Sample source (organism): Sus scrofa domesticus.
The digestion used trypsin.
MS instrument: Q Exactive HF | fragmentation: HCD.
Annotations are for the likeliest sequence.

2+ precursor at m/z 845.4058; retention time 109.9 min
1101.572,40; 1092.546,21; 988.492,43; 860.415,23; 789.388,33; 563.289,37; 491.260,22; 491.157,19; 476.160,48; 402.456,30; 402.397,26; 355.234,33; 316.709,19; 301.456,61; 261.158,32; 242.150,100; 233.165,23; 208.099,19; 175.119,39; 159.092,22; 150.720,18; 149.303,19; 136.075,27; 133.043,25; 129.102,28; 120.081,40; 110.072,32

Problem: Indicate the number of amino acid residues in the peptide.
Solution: A total of 13 residues.

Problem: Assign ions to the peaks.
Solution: 175.119 (y1 +R), 563.289 (y4 +PYQ), 789.388 (y6 +PE), 860.415 (y7 +A), 988.492 (y8 +Q), 1101.572 (y9 +I), 476.160 (b3 +C(cam)EW), 133.043 (a1), 355.234 (LIQ internal), 136.075 (imm(Y)), 159.092 (imm(W))

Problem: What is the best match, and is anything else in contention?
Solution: C(cam)EWLIQAPEPYQR
Confidence: confident, 99%
Not ruled out: none

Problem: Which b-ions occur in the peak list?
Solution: b3.

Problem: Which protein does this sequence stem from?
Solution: Neuropilin (NRP1, A0A8D1SBT0), residues 54 to 66 (not unique: other genes encoding it, 5).

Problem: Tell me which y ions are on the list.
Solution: y1, y4, y6, y7, y8 and y9.

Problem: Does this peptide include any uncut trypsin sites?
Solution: No site was missed.